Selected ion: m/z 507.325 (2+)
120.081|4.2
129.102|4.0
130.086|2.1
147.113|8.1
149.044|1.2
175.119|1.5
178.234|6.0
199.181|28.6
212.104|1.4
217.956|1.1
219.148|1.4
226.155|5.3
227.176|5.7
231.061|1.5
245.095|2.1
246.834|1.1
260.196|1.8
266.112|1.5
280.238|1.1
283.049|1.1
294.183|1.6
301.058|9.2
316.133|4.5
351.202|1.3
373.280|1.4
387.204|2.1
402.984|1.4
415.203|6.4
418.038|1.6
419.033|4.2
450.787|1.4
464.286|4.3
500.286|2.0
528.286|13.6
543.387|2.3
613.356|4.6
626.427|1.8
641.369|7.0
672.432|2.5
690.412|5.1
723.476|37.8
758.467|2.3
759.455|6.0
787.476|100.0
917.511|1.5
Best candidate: LLPM[Oxidation]AVLIK
ID confidence: secure, 99%
Mods: oxidation on M4 | Bond coverage: 6 of 8 | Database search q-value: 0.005 | Observed mass: 1012.635 Da
Fragment matches: 787.48 y7 | 723.48 y7-CH4SO | 199.18 a2 | 528.29 int PM[Oxidation]AVL | 147.11 y1 | 641.37 b6 | 415.20 int PM[Oxidation]AV | 227.18 b2 | 316.13 int PM[Oxidation]A | 129.10 y1-H2O | 543.39 y5 | 245.10 int PM[Oxidation] | 130.09 y1-NH3 | 260.20 y2 | 626.43 y6-CH4SO | 373.28 y3 | 450.79 y8++

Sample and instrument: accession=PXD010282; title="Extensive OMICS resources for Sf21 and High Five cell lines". Organisms in this study: Spodoptera frugiperda and Trichoplusia ni. Digestion enzyme: trypsin. Fragment m/z values are singly charged equivalents where a charge could be assigned, and as recorded otherwise.